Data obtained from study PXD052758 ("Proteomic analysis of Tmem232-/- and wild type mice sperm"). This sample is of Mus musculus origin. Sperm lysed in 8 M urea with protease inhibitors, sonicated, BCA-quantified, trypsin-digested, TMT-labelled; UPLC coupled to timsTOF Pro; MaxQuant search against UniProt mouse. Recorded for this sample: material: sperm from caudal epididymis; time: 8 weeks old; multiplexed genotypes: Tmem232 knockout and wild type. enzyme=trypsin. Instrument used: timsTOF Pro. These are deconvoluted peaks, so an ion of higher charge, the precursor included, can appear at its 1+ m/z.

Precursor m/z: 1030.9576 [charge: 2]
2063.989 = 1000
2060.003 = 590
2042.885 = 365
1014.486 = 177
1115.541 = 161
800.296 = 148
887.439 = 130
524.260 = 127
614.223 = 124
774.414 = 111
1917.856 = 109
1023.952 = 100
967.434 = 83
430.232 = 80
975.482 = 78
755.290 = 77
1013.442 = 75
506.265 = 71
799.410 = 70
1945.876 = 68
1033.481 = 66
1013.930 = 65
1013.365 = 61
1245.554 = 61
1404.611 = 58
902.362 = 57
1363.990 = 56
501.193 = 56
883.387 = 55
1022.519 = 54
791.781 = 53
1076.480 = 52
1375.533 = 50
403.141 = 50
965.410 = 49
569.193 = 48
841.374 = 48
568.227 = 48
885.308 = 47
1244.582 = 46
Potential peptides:
1) QLC[Carbamidomethyl]DNWETQSFQFTEK	fairly confident, 90%
Monoisotopic mass: 2059.8946 Da; Matched intensity: 16%; Bond coverage: 4 of 15; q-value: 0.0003; Source protein: Membrane-spanning 4-domains, subfamily A, member 14 (Ms4a14, A0A087WSD2); Location: 1018-1033; Protein's organism: Mus musculus; Neutral mass: 2059.901 Da; Stretches of unproven order: Q1-W6, Q9-S10, F11-K16
Interpreted peaks:
1014.486 y8
1115.541 y9
800.296 b6-NH3
614.223 b5-NH3
506.265 y4-H2O
799.410 y6
1244.582 y10